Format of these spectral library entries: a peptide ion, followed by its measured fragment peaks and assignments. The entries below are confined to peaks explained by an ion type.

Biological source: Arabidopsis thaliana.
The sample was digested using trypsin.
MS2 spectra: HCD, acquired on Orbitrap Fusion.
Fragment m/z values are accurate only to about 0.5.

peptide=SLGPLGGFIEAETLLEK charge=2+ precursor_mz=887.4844
240.18	208	b(3)-H2O
258.16	258	b(3)
276.16	146	y(2)
337.19	121	b(4)-H2O
389.26	183	y(3)
440.26	175	a(5)
468.40	139	b(5)
497.35	140	a(6)
502.35	175	y(4)
603.39	230	y(5)
732.43	120	y(6)
759.23	962	y(14)++
787.58	920	y(15)++
803.56	318	y(7)
842.56	127	b(9)
932.51	615	y(8)
933.38	222	y(8) iso1
1045.52	508	y(9)
1046.63	202	y(9) iso1
1192.65	196	y(10)
1249.63	576	y(11)
1250.78	204	y(11) iso1
1306.69	999	y(12)
1307.67	610	y(12) iso1
Match confidence: confident, 99%

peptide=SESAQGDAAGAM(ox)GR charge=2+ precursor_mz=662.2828
217.03	465	b(2)
286.03	367	b(3)-H2O
304.09	263	b(3)
357.07	206	b(4)-H2O
475.20	101	a(5) or y(10)++
507.22	411	y(5)
508.27	117	y(5) iso1
578.25	392	y(6)
631.35	107	y(7)-H2O
632.33	192	y(7)-NH3
649.35	384	y(7)
653.43	357	p-H2O++
764.38	215	y(8)
821.39	999	y(9)
949.46	425	y(10)
950.42	174	y(10) iso1
1107.55	143	y(12)
Match confidence: confident, 99%

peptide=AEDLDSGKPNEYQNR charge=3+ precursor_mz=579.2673
201.07	388	b(2)
298.15	49	b(3)-H2O
316.16	301	b(3)
544.29	70	b(5)
553.20	111	y(9)++
596.82	226	y(10)++
654.24	291	y(11)++
710.75	103	y(12)++
768.38	384	y(13)++
832.94	72	y(14)++
920.45	999	y(7)
921.39	523	y(7) iso1
Match confidence: confident, 99%

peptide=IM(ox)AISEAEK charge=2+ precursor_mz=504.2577
261.11	224	b(2)
332.13	195	b(3)
347.19	316	y(3)
445.27	102	b(4)
476.15	87	y(4)
563.31	389	y(5)
676.42	179	y(6)
747.41	999	y(7)
748.34	597	y(7) iso1
894.48	459	y(8)
Match confidence: confident, 99%

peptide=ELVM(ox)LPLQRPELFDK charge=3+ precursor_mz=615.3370
215.09	343	a(2)
225.07	58	b(2)-H2O
243.10	110	b(2)
262.05	113	y(2)
324.19	213	b(3)-H2O
409.25	40	y(3)
534.91	86	y(13)+++
588.43	140	b(10)-H2O++
622.09	999	y(10)++
678.69	538	y(11)++
752.08	406	y(12)++
801.37	131	y(13)++
1096.55	102	b(9)
1242.61	145	y(10)
1243.63	40	y(10) iso1
Match confidence: confident, 99%